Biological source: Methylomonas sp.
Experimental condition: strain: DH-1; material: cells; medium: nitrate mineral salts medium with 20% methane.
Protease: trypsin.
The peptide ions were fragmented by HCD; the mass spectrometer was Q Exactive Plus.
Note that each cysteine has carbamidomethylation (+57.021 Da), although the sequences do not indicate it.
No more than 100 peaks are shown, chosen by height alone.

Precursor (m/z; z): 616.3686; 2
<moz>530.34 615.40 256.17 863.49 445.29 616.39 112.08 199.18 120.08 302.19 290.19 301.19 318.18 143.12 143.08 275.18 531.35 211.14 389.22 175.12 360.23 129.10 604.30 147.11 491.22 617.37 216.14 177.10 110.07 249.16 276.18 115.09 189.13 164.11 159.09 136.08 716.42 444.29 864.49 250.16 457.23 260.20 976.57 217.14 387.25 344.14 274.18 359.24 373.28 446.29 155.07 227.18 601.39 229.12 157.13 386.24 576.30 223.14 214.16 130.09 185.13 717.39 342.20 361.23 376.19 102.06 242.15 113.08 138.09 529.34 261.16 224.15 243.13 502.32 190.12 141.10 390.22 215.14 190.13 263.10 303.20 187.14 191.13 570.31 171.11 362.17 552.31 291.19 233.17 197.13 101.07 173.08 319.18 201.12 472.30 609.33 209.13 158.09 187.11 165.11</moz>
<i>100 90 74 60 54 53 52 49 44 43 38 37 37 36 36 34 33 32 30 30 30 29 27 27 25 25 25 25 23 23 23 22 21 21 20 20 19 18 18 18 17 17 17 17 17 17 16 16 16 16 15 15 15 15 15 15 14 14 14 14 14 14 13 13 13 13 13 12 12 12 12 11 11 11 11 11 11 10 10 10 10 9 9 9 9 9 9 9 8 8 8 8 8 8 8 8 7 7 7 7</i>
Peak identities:
* 147.11 = y1 +K
* 260.20 = y2 +I
* 373.28 = y3 +L
* 502.32 = y4 +E
* 601.39 = y5 +V
* 716.42 = y6 +D
* 863.49 = y7 +F
* 976.57 = y8 +I
* 143.08 = b2 +AA
* 256.17 = b3 +L
* 129.10 = y1-H2O
* 130.09 = y1-NH3
* 115.09 = a2
* 342.20 = int(VEL)
* 344.14 = int(DVE)
* 362.17 = int(FDV)
* 376.19 = int(IFD)
* 457.23 = int(DVEL)
* 491.22 = int(FDVE)
* 102.06 = imm(E)
* 120.08 = imm(F)
* 864.49 = y7 isotope
Likeliest peptide: AALIFDVELIK (99%)
Chemical formula: C59H98N12O16
Precursor error: +0.2 ppm
Bonds covered: 9 of 10
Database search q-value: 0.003
Precursor neutral mass: 1230.723 Da